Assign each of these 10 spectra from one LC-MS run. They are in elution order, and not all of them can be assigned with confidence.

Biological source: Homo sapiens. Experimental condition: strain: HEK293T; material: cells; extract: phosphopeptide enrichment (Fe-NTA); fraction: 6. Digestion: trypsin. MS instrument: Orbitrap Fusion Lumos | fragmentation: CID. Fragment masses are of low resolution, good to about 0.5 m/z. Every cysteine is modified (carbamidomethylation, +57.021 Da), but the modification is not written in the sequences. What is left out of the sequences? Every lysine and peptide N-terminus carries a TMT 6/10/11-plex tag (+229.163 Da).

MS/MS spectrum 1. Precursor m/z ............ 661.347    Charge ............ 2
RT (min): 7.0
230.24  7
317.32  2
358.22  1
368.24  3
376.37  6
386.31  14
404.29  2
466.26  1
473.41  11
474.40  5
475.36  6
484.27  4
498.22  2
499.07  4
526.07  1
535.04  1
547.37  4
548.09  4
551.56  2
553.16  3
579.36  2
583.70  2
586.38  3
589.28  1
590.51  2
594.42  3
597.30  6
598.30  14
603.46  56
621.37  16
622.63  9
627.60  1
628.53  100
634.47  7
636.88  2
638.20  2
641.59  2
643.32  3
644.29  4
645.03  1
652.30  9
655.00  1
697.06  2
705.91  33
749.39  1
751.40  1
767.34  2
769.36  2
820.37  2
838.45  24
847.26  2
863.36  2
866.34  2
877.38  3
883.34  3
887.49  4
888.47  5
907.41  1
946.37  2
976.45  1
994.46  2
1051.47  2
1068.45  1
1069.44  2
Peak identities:
m/z 376.37: y1 +K
m/z 475.36: y2 +V
m/z 838.45: y5 +PHE
m/z 484.27: b2 +SS[Phospho]
m/z 946.37: b6
m/z 586.38: y3-H2O
m/z 386.31: b2-H3PO4
m/z 749.39: b5-H3PO4
m/z 553.16: a3
m/z 652.30: precursor-H2O²⁺
Ranked matches: {"SS[Phospho]PHEVK": 0.90}
Molecular formula: C49[13C]8H95N12[15N]2O19P | Calculated mass: 1320.6845 Da | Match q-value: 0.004 | Precursor neutral mass: 1320.679 Da | Order not fixed by the main ion series: S1-S2, P3-E5

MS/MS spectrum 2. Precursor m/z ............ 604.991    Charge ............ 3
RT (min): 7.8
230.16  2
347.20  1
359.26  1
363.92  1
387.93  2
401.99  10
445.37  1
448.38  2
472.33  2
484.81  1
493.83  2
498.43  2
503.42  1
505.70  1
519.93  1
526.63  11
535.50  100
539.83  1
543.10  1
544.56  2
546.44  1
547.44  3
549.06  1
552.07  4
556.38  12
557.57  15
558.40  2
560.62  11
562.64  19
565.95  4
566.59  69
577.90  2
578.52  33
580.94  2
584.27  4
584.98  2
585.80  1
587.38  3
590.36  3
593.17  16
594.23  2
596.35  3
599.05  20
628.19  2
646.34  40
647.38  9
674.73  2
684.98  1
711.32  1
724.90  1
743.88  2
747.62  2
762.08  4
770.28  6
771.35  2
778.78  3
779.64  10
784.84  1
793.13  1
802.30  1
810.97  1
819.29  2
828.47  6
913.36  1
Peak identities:
m/z 646.34: y6
m/z 401.99: b3²⁺ +TNK
m/z 535.50: b6-H3PO4²⁺
m/z 599.05: precursor-H2O³⁺
m/z 647.38: y6 13C
Ranked matches: {"TNKPST[Phospho]PTTATR": 0.55, "TNKPS[Phospho]TPTTATR": 0.40}
Precursor neutral mass: 1811.951 Da

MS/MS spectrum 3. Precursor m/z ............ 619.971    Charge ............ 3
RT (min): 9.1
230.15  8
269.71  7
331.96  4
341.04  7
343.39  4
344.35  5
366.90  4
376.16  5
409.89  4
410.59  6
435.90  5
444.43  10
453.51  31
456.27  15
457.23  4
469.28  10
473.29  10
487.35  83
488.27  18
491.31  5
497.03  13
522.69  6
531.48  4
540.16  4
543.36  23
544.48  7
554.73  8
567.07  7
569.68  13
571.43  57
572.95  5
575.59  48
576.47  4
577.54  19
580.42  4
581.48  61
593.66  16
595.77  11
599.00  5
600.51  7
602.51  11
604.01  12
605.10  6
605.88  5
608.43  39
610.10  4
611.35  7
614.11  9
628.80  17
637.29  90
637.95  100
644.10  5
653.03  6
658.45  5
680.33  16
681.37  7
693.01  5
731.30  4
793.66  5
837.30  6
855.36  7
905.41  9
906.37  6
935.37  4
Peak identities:
m/z 456.27: y4
m/z 543.36: y5 +S
m/z 680.33: y6 +H
m/z 905.41: y8 +PQ
m/z 453.51: y8²⁺
m/z 497.03: y9²⁺ +S
m/z 628.80: y11²⁺ +PS[Phospho]
m/z 602.51: b4
m/z 658.45: b10²⁺
m/z 444.43: y8-H2O²⁺
m/z 531.48: y10-H3PO4²⁺
m/z 571.43: y10-H2O²⁺
m/z 487.35: b3-H2O
m/z 855.36: b7-H3PO4
m/z 653.03: b11-H3PO4²⁺
m/z 793.66: b14-H3PO4²⁺
m/z 614.11: precursor-H2O³⁺
m/z 457.23: y4 13C
m/z 488.27: b3-H2O 13C
m/z 544.48: y5 13C
m/z 906.37: y8 13C
Ranked matches: {"TSSPPS[Phospho]SPQHSPALR": 0.40, "TSS[Phospho]PPSSPQHSPALR": 0.35, "TS[Phospho]SPPSSPQHSPALR": 0.10, "TSSPPSS[Phospho]PQHSPALR": 0.05}
Precursor neutral mass: 1856.891 Da

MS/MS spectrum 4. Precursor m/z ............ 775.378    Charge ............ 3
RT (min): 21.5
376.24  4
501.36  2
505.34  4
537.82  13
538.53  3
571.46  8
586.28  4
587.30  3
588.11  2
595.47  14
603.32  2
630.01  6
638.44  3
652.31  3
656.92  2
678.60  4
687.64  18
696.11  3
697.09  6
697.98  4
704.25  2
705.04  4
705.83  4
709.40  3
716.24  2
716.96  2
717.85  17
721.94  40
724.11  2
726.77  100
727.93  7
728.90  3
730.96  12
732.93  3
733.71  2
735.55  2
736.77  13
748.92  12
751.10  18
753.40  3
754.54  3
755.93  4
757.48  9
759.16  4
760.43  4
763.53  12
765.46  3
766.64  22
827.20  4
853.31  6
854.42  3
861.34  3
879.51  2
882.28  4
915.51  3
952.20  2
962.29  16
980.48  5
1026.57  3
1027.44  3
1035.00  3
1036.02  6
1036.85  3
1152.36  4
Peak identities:
m/z 376.24: y1 +K
m/z 505.34: y2 +E
m/z 652.31: y3 +F
m/z 766.64: y4 +N
m/z 726.77: y10²⁺
m/z 537.82: b6²⁺
m/z 595.47: b7²⁺ +D
m/z 736.77: b9²⁺ +S[Phospho]D
m/z 717.85: y10-H2O²⁺
m/z 630.01: b8-H3PO4²⁺
m/z 687.64: b9-H3PO4²⁺
m/z 730.96: b10-H3PO4²⁺
Ranked matches: {"KPSTSDDS[Phospho]DSNFEK": 0.75, "KPSTS[Phospho]DDSDSNFEK": 0.05, "KPSTSDDSDS[Phospho]NFEK": 0.05, "KPS[Phospho]TSDDSDSNFEK": 0.05}
Precursor neutral mass: 2323.112 Da

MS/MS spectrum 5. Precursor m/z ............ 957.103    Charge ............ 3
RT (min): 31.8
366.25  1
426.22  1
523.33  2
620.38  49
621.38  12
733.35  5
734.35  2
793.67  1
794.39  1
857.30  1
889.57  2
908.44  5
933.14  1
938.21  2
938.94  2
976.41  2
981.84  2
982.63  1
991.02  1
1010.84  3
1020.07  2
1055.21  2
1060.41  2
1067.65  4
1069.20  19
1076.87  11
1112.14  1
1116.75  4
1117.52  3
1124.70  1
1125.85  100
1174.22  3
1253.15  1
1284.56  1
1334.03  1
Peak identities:
m/z 620.38: y6
m/z 733.35: y7 +I
m/z 1069.20: b18²⁺
m/z 1125.85: b19²⁺ +I
m/z 1020.07: b18-H3PO4²⁺
m/z 1076.87: b19-H3PO4²⁺
m/z 621.38: y6 13C
m/z 734.35: y7 13C
Ranked matches: {"HAASYSSDS[Phospho]ENQGSYSGVIPPPPGR": 0.25, "HAAS[Phospho]YSSDSENQGSYSGVIPPPPGR": 0.20, "HAASYS[Phospho]SDSENQGSYSGVIPPPPGR": 0.15, "HAASYSS[Phospho]DSENQGSYSGVIPPPPGR": 0.15, "other": 0.25}
Precursor neutral mass: 2868.287 Da

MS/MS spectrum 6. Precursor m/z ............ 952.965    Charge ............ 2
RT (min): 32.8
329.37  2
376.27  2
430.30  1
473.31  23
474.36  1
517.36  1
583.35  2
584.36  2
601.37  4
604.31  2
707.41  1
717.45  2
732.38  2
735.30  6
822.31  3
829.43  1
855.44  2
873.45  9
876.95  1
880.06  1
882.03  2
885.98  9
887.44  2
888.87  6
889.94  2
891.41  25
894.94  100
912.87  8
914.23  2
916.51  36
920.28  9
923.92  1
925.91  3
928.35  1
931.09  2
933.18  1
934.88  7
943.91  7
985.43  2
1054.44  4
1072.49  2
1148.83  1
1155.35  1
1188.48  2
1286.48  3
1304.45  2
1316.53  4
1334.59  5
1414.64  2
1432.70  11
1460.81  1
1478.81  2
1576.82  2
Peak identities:
m/z 376.27: y1 +K
m/z 473.31: y2 +P
m/z 601.37: y3 +Q
m/z 732.38: y4 +M
m/z 916.51: y6 +PS
m/z 430.30: b2 +VT
m/z 735.30: b5 +SSM
m/z 822.31: b6 +S
m/z 1304.45: b10
m/z 1432.70: b11 +Q
m/z 584.36: y3-NH3
m/z 985.43: y7-H3PO4
m/z 1072.49: y8-H3PO4
m/z 891.41: b7-H3PO4
m/z 1286.48: b10-H2O
m/z 1334.59: b11-H3PO4
m/z 943.91: precursor-H2O²⁺
m/z 474.36: y2 13C
Ranked matches: {"VTSSMSS[Phospho]PSMQPK": 0.98}
Molecular formula: C71[13C]8H136N17[15N]2O28PS2 | Calculated mass: 1903.9190 Da | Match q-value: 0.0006 | Precursor neutral mass: 1903.915 Da | Order not fixed by the main ion series: V1-T2, S3-M5, P8-S9

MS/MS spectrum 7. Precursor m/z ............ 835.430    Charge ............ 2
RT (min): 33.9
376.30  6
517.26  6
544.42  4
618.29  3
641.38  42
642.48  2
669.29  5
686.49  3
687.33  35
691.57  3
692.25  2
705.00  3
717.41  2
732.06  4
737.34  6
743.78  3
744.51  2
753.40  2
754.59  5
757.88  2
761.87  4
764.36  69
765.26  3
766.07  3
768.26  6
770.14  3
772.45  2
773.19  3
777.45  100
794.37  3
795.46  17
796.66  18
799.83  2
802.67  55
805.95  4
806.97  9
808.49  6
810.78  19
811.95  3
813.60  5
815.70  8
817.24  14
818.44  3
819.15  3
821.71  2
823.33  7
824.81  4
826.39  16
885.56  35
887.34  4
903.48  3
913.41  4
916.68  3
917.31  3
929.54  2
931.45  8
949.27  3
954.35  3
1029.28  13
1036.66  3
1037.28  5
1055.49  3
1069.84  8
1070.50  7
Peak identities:
m/z 376.30: y1 +K
m/z 544.42: y3 +PA
m/z 641.38: y4 +P
m/z 885.56: y6 +PF
m/z 517.26: b3 +ASE
m/z 618.29: b4 +T
m/z 1029.28: b7 +S[Phospho]PF
m/z 1055.49: y8-H3PO4
m/z 687.33: b5-H3PO4
m/z 931.45: b7-H3PO4
m/z 826.39: precursor-H2O²⁺
m/z 642.48: y4 13C
Ranked matches: {"ASETS[Phospho]PFPPAK": 0.98}
Molecular formula: C67[13C]8H119N14[15N]2O24P | Calculated mass: 1668.8530 Da | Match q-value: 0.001 | Precursor neutral mass: 1668.845 Da | Order not fixed by the main ion series: A1-E3, P6-F7, P9-A10

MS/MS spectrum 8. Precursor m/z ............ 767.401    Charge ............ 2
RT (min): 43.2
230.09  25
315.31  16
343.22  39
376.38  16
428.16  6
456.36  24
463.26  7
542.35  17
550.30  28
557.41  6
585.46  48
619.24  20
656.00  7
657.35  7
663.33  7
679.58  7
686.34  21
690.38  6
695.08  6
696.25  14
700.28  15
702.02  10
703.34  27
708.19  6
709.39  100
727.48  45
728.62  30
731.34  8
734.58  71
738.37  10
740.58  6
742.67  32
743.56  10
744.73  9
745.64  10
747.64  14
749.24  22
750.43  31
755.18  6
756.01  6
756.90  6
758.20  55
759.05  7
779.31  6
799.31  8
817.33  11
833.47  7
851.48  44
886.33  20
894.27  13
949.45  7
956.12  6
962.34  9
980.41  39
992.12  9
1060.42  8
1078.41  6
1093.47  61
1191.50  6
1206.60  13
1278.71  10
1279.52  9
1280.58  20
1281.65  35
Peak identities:
m/z 376.38: y1 +K
m/z 463.26: y2 +S
m/z 550.30: y3 +S
m/z 949.45: y6 +TMS[Phospho]
m/z 1078.41: y7 +E
m/z 1191.50: y8 +I
m/z 343.22: b1 +I
m/z 456.36: b2 +I
m/z 585.46: b3 +E
m/z 686.34: b4 +T
m/z 817.33: b5 +M
m/z 619.24: y4-H3PO4
m/z 700.28: y4-NH3
m/z 750.43: y5-H3PO4
m/z 851.48: y6-H3PO4
m/z 980.41: y7-H3PO4
m/z 1093.47: y8-H3PO4
m/z 799.31: b5-H2O
m/z 886.33: b6-H3PO4
m/z 315.31: a1
m/z 428.16: a2
m/z 557.41: a3
m/z 1060.42: b8-H3PO4 or y7-H2O
m/z 758.20: precursor-H2O²⁺
Ranked matches: {"IIETMS[Phospho]SSK": 0.90, "IIETMSS[Phospho]SK": 0.05}
Molecular formula: C57[13C]8H115N12[15N]2O23PS | Calculated mass: 1532.7927 Da | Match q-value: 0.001 | Precursor neutral mass: 1532.787 Da | Order not fixed by the main ion series: none

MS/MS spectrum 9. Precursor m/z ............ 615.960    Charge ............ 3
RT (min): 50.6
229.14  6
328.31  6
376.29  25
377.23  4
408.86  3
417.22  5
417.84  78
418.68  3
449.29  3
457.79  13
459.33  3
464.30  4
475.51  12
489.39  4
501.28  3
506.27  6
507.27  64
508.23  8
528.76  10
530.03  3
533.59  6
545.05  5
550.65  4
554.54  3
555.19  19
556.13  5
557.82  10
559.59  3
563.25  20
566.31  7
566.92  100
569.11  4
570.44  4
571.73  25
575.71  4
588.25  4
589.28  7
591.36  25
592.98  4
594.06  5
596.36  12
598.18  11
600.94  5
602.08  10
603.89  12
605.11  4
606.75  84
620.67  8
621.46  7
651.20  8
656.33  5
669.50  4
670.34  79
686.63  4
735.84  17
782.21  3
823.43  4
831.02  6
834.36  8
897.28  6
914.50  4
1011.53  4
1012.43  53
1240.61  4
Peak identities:
m/z 376.29: y1 +K
m/z 507.27: y2 +M
m/z 606.75: y3 +V
m/z 834.36: y5 +PM
m/z 417.84: y5²⁺
m/z 475.51: y6²⁺ +D
m/z 897.28: b6
m/z 449.29: b6²⁺
m/z 1012.43: b7 +D
m/z 555.19: b8²⁺ +P
m/z 1240.61: b9 +M
m/z 670.34: b10²⁺ +V
m/z 735.84: b11²⁺ +M
m/z 489.39: y2-H2O
m/z 651.20: b4-H2O
m/z 914.50: b7-H3PO4
m/z 457.79: b7-H3PO4²⁺
m/z 1011.53: b8-H3PO4
m/z 506.27: b8-H3PO4²⁺
m/z 571.73: b9-H3PO4²⁺
m/z 377.23: y1 13C
Ranked matches: {"S[Phospho]QGSPMDPMVMK": 0.70, "SQGS[Phospho]PMDPMVMK": 0.25}
Precursor neutral mass: 1844.858 Da

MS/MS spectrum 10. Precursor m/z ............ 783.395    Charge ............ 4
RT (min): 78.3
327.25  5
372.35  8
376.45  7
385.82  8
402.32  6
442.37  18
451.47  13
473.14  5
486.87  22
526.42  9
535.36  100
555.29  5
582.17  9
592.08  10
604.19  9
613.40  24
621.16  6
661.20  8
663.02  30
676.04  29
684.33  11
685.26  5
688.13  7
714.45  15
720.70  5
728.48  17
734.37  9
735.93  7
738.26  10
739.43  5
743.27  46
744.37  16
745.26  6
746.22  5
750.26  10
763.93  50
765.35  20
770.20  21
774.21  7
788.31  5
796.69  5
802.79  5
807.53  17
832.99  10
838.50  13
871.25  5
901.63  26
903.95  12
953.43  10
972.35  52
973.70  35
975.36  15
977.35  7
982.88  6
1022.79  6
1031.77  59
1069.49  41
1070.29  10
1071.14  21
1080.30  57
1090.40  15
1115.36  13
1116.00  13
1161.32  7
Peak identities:
m/z 743.27: y7
m/z 871.25: y8 +Q
m/z 972.35: y9 +T
m/z 676.04: y13²⁺
m/z 802.79: y15²⁺ +SS[Phospho]
m/z 838.50: y16²⁺ +A
m/z 903.95: y17²⁺ +M
m/z 953.43: y18²⁺ +V
m/z 1115.36: y22²⁺
m/z 788.31: b6
m/z 613.40: b11²⁺
m/z 728.48: b13²⁺ +VM
m/z 763.93: b14²⁺ +A
m/z 807.53: b15²⁺ +S
m/z 975.36: b18²⁺ +S[Phospho]PA
m/z 750.26: y14-H2O²⁺
m/z 582.17: b4-H2O
m/z 486.87: y9²⁺ or b8²⁺
m/z 535.36: y10²⁺ or b9²⁺
m/z 1031.77: b19²⁺ or y20²⁺
m/z 1069.49: b9 or y10
m/z 1071.14: b20-H2O²⁺ or y21-H2O²⁺
m/z 1080.30: b20²⁺ or y21²⁺
m/z 744.37: y7 13C
Ranked matches: {"TAPTSTIAPGVVMASS[Phospho]PALPTQPAEEAAR": 0.95}
Molecular formula: C129[13C]4H222N34[15N]O47PS | Calculated mass: 3129.5620 Da | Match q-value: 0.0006 | Precursor neutral mass: 3129.551 Da | Order not fixed by the main ion series: T1-T6, A8-V11, P17-A18, L19-P20, P23-R29